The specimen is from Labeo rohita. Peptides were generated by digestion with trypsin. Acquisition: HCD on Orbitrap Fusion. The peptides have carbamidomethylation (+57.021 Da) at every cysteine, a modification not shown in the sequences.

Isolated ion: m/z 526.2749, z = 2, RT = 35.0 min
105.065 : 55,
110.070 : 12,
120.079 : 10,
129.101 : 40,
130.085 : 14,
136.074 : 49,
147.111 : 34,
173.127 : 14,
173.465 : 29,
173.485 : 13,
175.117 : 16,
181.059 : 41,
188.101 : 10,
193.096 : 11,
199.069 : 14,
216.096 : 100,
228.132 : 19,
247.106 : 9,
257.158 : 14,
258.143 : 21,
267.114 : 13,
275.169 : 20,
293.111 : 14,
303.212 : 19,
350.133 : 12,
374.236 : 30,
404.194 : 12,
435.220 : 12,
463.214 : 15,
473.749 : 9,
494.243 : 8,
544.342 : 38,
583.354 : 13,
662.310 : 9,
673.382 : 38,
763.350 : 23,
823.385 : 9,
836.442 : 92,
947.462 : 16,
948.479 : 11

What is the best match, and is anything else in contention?
SQYEGIVQK (99%)

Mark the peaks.
147.111 [y1] | 275.169 [y2] | 374.236 [y3] | 544.342 [y5] | 673.382 [y6] | 836.442 [y7] | 216.096 [b2] | 129.101 [y1-18] | 130.085 [y1-17] | 257.158 [y2-18] | 258.143 [y2-17] | 473.749 [y8-18^2] | 199.069 [b2-17] | 188.101 [a2] | 228.132 [VQ internal] | 293.111 [YE internal] | 350.133 [YEG internal] | 463.214 [YEGI internal] | 136.074 [Y immonium]